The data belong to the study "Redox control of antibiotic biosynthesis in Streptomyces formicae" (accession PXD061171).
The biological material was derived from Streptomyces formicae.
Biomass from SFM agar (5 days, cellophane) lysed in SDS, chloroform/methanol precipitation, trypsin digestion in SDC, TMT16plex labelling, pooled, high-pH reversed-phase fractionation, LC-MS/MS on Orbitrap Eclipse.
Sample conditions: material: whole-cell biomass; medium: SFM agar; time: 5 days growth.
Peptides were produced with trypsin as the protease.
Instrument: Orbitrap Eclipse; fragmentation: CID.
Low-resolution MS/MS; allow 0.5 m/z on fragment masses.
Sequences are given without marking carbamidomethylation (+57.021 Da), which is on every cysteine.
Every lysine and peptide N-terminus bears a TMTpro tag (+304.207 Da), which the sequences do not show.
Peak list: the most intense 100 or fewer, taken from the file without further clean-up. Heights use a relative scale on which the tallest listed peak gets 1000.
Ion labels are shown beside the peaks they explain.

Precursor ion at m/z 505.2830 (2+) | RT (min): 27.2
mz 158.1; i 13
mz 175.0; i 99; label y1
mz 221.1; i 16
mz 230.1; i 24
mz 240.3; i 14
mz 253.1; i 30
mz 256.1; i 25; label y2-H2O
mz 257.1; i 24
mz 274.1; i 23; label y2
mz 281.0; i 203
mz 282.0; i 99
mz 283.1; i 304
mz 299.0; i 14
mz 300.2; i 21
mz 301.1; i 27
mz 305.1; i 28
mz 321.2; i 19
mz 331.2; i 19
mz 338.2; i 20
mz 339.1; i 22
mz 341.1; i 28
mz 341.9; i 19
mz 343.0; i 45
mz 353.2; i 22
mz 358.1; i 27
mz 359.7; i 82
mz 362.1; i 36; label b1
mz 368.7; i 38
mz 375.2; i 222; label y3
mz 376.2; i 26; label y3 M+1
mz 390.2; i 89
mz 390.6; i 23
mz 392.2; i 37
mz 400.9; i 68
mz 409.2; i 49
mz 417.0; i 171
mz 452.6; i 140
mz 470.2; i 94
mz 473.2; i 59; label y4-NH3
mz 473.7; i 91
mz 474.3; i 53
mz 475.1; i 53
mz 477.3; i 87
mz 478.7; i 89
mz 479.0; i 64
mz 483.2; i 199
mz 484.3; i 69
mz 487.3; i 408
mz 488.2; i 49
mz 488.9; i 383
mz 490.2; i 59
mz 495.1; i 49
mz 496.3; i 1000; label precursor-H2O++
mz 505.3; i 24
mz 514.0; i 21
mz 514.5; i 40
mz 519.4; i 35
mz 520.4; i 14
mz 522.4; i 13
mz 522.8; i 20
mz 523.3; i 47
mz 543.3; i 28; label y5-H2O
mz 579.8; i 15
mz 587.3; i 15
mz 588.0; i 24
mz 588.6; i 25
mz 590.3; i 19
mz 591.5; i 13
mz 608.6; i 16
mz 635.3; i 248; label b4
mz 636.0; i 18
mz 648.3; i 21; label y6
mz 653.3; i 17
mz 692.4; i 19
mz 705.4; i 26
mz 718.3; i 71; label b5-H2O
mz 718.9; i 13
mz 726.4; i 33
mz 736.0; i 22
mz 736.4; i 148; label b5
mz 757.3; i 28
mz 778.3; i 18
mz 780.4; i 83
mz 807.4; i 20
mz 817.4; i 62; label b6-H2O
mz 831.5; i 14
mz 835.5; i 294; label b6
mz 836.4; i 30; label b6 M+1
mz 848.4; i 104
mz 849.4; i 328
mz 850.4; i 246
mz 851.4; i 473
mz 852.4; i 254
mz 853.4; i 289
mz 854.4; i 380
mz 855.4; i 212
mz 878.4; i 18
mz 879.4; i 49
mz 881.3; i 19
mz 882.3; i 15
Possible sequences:
1. GSADTVR [0.80]
2. GGSETVR [0.10]
3. something else [0.10]
More than one sequence is compatible with the scan.